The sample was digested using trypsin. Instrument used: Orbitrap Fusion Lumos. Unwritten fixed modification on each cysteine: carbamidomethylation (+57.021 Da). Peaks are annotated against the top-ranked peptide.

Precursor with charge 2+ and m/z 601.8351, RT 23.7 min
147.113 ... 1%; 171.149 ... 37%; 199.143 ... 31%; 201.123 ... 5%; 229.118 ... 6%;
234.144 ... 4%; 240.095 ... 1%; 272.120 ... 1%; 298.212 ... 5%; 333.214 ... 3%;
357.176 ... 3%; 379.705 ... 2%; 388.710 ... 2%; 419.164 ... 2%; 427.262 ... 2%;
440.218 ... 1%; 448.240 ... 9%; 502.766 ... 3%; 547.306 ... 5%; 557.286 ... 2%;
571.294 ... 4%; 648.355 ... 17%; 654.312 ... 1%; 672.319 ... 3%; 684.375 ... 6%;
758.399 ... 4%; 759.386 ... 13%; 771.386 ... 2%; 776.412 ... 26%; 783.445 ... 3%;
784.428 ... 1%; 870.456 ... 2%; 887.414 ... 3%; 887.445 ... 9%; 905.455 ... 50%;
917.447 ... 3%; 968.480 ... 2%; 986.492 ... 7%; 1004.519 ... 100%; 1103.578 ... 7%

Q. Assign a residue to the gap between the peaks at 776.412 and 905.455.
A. The gap equals 129.043 and corresponds to glutamate (E), which has a residue mass of 129.043.

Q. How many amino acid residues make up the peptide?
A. The peptide has 11 residues.

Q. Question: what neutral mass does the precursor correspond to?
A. Evaluating 2 × (m/z − 1.00728) gives 1201.656 Da.

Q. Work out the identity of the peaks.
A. 147.113 is y1, 234.144 is y2, 333.214 is y3, 448.240 is y4, 547.306 is y5, 648.355 is y6, 776.412 is y7, 388.710 is y7^2, 905.455 is y8, 1004.519 is y9, 502.766 is y9^2, 199.143 is b2, 298.212 is b3, 870.456 is b8, 758.399 is y7-18, 759.386 is y7-17, 379.705 is y7-18^2, 887.445 is y8-18, 171.149 is a2, 201.123 is TV internal, 229.118 is VE internal, 357.176 is VEQ internal

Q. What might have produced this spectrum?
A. VVVEQTVDVSK
Posterior probability: 0.99

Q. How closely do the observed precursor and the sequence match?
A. theoretical_mz=601.8350; error=+0.2 ppm.